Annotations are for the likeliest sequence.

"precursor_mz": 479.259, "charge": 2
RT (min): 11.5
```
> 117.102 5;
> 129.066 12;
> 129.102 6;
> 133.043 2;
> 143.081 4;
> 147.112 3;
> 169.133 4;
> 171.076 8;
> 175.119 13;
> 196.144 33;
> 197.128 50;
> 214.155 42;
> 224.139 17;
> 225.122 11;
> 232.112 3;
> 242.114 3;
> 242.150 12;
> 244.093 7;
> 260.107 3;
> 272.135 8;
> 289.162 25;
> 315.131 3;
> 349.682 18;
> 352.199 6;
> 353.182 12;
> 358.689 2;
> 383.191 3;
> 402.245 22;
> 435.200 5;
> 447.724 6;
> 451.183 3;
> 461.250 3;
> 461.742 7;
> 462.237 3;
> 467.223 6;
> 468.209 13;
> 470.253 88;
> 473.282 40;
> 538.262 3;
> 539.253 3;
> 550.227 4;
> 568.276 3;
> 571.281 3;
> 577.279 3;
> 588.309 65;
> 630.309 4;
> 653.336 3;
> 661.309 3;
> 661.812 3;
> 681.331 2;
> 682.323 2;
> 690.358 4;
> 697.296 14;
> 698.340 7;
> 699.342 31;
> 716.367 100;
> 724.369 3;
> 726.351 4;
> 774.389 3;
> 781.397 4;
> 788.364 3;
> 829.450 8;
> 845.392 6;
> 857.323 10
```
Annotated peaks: 175.12 = y1 +R | 289.16 = y2 +N | 402.25 = y3 +I | 473.28 = y4 +A | 588.31 = y5 +D | 716.37 = y6 +Q | 358.69 = y6^2 | 829.45 = y7 +I | 242.15 = b2 +QI | 272.14 = y2-NH3 | 571.28 = y5-NH3 | 699.34 = y6-NH3 | 349.68 = y6-H2O^2 | 224.14 = b2-H2O | 225.12 = b2-NH3 | 352.20 = b3-H2O | 353.18 = b3-NH3 | 467.22 = b4-H2O | 468.21 = b4-NH3 | 538.26 = b5-H2O | 214.16 = a2 | 470.25 = precursor-H2O^2 | 244.09 = internal-QD | 315.13 = internal-QDA
Best hit: QIQDAINR [very high]
Molecular formula: C39H68N14O14 | Theoretical neutral mass: 956.5039 Da | Share of listed intensity explained: 69% | Bond coverage: 7 of 7 | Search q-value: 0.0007 | Precursor neutral mass: 956.503 Da | Residues the ladder does not order: none

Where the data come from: organism=Rattus norvegicus. Recorded for this sample: material: decellularized polycaprolactone fiber reinforced biotube. Peptides were generated by digestion with trypsin. Recorded with HCD fragmentation (instrument: Orbitrap Fusion).